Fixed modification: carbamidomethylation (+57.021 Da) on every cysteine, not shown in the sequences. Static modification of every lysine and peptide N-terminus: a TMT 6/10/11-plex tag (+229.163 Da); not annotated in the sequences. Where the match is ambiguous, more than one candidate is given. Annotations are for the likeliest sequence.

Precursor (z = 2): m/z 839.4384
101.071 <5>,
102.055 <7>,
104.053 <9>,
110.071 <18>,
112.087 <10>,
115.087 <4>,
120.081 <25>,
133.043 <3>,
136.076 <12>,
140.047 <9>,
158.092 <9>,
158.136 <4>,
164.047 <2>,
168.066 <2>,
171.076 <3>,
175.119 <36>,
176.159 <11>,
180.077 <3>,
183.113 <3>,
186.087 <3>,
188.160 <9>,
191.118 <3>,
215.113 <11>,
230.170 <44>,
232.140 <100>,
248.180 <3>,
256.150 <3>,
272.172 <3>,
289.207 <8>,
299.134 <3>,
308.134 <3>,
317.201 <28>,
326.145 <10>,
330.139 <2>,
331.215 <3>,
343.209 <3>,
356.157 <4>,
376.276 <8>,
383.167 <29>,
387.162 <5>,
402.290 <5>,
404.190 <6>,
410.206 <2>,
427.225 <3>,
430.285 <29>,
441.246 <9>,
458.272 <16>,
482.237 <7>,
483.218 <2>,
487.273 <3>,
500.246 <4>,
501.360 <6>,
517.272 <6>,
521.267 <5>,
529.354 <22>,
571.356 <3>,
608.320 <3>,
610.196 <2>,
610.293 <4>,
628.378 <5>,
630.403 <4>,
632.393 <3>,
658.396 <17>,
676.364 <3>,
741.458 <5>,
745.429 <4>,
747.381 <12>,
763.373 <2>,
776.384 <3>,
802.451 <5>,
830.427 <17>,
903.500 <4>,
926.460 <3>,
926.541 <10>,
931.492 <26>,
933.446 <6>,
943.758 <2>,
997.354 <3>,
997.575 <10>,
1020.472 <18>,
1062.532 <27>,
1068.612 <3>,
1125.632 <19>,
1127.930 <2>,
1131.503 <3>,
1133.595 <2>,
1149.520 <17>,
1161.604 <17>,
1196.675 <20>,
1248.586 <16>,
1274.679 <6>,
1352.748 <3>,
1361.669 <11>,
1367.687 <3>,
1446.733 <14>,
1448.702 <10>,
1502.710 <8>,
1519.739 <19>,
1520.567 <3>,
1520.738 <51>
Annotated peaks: [(102.055, "immonium E"), (104.053, "immonium M"), (112.087, "immonium R-17"), (158.092, "y1-17"), (175.119, "y1"), (215.113, "y2-17"), (230.170, "whole tag"), (232.140, "y2"), (289.207, "a1"), (317.201, "b1"), (330.139, "y3-17"), (387.162, "y4-17"), (402.290, "a2"), (404.190, "y4"), (430.285, "b2"), (500.246, "y5-17"), (501.360, "a3"), (517.272, "y5"), (529.354, "b3"), (630.403, "a4"), (658.396, "b4"), (745.429, "b5"), (747.381, "y7"), (802.451, "b6"), (830.427, "parent-18^2+"), (903.500, "a7"), (931.492, "b7"), (933.446, "y9"), (1020.472, "y10"), (1062.532, "b8"), (1131.503, "y11-18"), (1149.520, "y11"), (1161.604, "b9"), (1248.586, "y12"), (1274.679, "b10"), (1361.669, "y13"), (1446.733, "b12")]
Peptide call: SLVESGEMVLGDGR [very high, 99%]
Modified residues: only the fixed ones | Chemical formula: C67[13C]4H121N18[15N]O25S | Calculated mass: 1676.8606 Da | Error: +1.0 ppm | Explained intensity: 56% | Cleavages seen: 12 of 13 | Neutral mass: 1676.862 Da

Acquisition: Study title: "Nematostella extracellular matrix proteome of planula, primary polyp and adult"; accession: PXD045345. Taxon: Nematostella vectensis. Conditions of this sample: material: decellularized mesoglea (extracellular matrix). Proteins were cut into peptides with trypsin. Acquisition instrument: Q Exactive.